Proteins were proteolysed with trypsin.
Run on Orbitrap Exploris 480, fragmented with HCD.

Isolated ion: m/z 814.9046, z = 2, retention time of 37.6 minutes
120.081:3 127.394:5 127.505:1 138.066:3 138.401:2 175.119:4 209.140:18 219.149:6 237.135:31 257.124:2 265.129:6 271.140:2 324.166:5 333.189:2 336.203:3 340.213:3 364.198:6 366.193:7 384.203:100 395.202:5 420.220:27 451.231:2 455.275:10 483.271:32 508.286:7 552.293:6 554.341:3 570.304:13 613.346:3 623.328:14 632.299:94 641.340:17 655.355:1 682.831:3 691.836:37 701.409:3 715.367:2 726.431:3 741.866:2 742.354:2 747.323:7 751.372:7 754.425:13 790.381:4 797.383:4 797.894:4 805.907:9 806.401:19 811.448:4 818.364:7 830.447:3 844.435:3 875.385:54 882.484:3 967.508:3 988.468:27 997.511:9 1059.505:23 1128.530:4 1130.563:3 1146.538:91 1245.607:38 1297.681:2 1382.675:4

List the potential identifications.
FVHVSAIGADPDSASR
Confidence in the match: 0.99

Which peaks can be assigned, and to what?
120.081 imm(F), 175.119 y1, 209.140 int(VH-CO), 219.149 a2, 237.135 int(VH), 324.166 int(HVS), 333.189 y3, 336.203 int(VHV), 366.193 b3-H2O, 384.203 b3, 395.202 int(HVSA), 420.220 y4, 455.275 a4, 483.271 b4, 552.293 b5-H2O, 570.304 b5, 613.346 a6, 623.328 b6-H2O, 632.299 y6, 641.340 b6, 682.831 y14-H2O^2+, 691.836 y14^2+, 726.431 a7, 747.323 y7, 754.425 b7, 805.907 prec-H2O^2+, 811.448 b8, 818.364 y8, 875.385 y9, 882.484 b9, 988.468 y10, 997.511 b10, 1059.505 y11, 1128.530 y12-H2O, 1146.538 y12, 1245.607 y13, 1382.675 y14

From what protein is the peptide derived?
NAD-dependent epimerase/dehydratase (Pden_0492, A1AZB0), residues 114 to 129.